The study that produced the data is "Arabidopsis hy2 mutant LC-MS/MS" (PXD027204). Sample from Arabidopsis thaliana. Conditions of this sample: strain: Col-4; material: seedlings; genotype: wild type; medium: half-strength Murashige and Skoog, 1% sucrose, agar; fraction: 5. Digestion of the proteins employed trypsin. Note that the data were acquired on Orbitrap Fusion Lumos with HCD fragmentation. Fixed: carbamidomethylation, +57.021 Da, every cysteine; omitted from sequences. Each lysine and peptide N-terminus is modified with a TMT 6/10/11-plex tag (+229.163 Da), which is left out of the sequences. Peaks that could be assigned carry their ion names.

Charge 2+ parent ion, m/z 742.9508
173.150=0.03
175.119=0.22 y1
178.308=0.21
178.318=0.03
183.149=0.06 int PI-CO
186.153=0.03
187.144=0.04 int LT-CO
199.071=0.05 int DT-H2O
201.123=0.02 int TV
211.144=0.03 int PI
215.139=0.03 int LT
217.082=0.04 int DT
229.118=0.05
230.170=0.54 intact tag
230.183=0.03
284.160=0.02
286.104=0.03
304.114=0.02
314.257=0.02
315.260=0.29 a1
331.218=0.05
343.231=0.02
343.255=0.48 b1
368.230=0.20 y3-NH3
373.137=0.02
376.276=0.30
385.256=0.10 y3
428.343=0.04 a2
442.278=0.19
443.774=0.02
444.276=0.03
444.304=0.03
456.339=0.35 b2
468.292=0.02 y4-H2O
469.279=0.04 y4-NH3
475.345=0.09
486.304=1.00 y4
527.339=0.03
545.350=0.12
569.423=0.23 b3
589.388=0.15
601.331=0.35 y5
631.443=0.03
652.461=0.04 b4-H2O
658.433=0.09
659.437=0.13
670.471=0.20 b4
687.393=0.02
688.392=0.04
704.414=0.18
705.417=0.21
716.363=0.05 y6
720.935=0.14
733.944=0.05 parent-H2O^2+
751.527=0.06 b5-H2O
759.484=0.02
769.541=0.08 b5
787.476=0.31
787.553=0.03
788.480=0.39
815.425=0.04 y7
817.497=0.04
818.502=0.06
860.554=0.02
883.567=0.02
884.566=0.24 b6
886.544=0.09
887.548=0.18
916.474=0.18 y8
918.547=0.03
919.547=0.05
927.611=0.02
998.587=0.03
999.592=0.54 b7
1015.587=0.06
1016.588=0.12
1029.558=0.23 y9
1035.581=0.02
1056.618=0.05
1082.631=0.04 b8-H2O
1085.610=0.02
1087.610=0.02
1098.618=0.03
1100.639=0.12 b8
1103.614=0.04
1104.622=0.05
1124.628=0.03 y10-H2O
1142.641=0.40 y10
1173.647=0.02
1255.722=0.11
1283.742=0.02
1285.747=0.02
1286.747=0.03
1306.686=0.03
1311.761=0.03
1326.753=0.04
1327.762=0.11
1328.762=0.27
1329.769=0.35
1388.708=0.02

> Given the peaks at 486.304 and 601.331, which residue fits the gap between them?
Observed 115.027, residue mass 115.027, matched to aspartate (D).

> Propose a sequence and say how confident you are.
1. IILTVDDTPIR	0.99

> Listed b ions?
b1, b2, b3, b4, b5, b6, b7 and b8.

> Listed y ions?
y1, y3, y4, y5, y6, y7, y8, y9 and y10.

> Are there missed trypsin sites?
There are none.